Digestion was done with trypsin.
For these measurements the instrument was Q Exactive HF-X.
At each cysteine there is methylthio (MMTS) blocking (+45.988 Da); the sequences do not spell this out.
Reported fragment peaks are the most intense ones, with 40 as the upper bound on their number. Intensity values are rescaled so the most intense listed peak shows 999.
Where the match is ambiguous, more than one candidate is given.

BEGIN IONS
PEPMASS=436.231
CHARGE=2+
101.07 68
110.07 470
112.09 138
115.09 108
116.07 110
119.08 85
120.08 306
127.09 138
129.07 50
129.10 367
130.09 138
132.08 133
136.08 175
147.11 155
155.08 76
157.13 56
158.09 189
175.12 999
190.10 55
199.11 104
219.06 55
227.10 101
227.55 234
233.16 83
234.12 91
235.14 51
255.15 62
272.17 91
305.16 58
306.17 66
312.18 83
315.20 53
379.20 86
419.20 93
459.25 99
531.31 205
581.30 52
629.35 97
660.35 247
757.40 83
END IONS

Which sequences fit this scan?
  NQGLFHR (near certain)

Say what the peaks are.
175.12	y1
312.18	y2
459.25	y3
629.35	y5
757.40	y6
379.20	y6++
158.09	y1-NH3
101.07	immonium Q
110.07	immonium H
112.09	immonium R-NH3
120.08	immonium F

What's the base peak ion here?
Assignment for m/z 175.12: y1, i.e. the last residue (R), charge 1+.

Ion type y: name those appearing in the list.
y1, y2, y3, y5 and y6.

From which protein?
Death-inducer obliterator 1 (DIDO1, Q9BTC0), residues 737 to 743.

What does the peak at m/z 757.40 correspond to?
What appears at m/z 757.40 is y6, namely the last 6 residues (QGLFHR), charge 1+.